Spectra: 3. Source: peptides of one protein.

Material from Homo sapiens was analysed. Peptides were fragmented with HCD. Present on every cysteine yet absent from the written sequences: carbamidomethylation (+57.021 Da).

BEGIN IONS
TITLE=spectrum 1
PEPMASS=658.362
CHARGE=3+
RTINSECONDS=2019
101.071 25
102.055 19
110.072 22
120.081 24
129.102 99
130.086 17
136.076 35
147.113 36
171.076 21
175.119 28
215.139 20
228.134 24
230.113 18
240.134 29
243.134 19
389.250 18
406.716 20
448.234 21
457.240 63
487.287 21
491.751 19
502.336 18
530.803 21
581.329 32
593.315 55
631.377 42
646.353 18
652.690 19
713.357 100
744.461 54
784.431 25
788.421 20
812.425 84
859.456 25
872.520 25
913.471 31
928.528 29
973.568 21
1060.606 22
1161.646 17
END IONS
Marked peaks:
mz,ion
101.07,imm(Q)
102.06,imm(E)
129.10,y1-H2O
130.09,y1-NH3
147.11,y1
215.14,int(LE-CO)
228.13,int(LN)
230.11,int(TQ)
243.13,int(LE)
389.25,y3
406.72,b8^2+
448.23,b9-H2O^2+
457.24,b9^2+
487.29,y8^2+
491.75,b10-H2O^2+
502.34,y4
530.80,y9^2+
581.33,y10^2+
631.38,y5
652.69,parent-NH3^3+
713.36,b7
744.46,y6
784.43,a8
812.43,b8
872.52,y7
913.47,b9
973.57,y8
1060.61,y9
1161.65,y10
ID: RLEEAGGVTSTQIELNKK (prob. 0.99)

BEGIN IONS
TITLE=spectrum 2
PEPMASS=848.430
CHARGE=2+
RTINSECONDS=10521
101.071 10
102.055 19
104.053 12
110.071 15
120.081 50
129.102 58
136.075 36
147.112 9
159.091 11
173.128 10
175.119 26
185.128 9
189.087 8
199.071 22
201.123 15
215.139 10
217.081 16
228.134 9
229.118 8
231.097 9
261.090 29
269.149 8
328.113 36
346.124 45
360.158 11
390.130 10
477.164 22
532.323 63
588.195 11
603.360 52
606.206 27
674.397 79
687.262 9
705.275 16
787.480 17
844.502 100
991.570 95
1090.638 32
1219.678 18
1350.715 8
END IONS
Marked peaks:
mz,ion
102.06,imm(E)
104.05,imm(M)
120.08,imm(F)
175.12,y1
185.13,int(IA)
189.09,a2
199.07,b2-H2O
201.12,int(EV-CO)
217.08,b2
229.12,int(EV)
231.10,int(TE)
261.09,int(EM)
328.11,b3-H2O
346.12,b3
360.16,int(MEV)
390.13,int(EME)
477.16,b4
532.32,y4
588.20,b5-H2O
603.36,y5
606.21,b5
674.40,y6
687.26,b6-H2O
705.28,b6
787.48,y7
844.50,y8
991.57,y9
1090.64,y10
1219.68,y11
1350.72,y12
ID: DTEMEVFGIAAPFLR (prob. 0.90)

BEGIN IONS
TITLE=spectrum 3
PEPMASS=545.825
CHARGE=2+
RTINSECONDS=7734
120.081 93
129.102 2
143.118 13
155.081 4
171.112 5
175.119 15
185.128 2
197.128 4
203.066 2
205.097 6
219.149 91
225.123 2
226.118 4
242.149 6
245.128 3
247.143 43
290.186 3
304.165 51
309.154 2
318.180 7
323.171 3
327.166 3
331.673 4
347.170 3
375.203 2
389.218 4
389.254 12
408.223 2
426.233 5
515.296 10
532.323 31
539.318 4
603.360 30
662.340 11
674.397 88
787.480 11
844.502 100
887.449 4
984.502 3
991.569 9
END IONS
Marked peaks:
mz,ion
120.08,imm(F)
143.12,int(GI-CO)
171.11,int(GI)
175.12,y1
185.13,int(IA)
205.10,int(FG)
219.15,a2
242.15,int(GIA)
245.13,int(PF)
247.14,b2
304.17,b3
318.18,int(FGI)
389.22,int(FGIA)
515.30,y4-NH3
532.32,y4
603.36,y5
674.40,y6
787.48,y7
844.50,y8
991.57,y9
ID: VFGIAAPFLR (prob. 0.99)

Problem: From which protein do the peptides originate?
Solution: Myosin-3 (MYH3, P11055).